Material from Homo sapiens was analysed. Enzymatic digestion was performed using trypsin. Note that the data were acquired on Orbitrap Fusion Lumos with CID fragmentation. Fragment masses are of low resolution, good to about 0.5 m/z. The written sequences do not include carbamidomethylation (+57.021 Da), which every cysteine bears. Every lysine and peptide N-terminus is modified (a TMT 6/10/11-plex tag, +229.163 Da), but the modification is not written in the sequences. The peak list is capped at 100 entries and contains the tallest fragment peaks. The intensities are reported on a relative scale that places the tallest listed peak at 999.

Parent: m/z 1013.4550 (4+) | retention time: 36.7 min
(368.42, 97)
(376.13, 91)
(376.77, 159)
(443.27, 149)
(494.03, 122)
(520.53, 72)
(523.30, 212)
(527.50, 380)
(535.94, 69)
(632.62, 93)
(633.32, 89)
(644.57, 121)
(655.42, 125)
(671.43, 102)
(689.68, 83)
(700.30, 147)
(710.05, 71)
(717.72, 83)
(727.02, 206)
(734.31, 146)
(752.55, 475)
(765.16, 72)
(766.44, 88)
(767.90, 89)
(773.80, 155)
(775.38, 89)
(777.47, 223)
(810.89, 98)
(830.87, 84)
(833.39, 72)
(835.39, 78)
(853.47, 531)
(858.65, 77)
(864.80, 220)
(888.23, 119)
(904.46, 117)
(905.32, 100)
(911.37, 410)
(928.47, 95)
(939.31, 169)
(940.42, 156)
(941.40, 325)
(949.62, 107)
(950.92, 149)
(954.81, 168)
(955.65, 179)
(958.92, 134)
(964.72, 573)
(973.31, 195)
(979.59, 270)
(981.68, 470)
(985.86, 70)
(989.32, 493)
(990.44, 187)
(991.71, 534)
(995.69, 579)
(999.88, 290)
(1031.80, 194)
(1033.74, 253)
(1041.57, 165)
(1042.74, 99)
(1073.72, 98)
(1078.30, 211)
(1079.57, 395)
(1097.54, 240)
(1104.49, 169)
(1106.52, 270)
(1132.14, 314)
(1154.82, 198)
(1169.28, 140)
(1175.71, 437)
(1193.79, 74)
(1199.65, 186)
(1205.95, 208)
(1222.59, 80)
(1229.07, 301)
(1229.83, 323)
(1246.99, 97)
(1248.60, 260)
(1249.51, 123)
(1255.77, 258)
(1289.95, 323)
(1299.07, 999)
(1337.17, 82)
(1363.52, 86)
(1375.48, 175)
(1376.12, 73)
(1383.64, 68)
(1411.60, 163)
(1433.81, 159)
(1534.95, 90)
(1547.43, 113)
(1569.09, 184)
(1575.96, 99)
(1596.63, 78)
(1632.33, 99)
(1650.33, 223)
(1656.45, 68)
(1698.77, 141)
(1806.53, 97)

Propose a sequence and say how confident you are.
SHAASTTCPEQM(+15.99)DCSPTASSSASPGASTTSTPGASPAPR
Confidence: 99%

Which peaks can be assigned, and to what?
1299.07: b23²⁺
853.47: y9
752.55: y8
911.37: b14²⁺
527.50: y5
1229.83: y13
1255.77: b22²⁺
1650.33: b31²⁺
523.30: b8²⁺
973.31: y22²⁺
1041.57: y11
1411.60: b26²⁺
1698.77: b32²⁺
655.42: y7
1547.43: b29-H2O²⁺
1042.74: y11 iso1
1806.53: b35²⁺
835.39: y9-H2O
1376.12: b25²⁺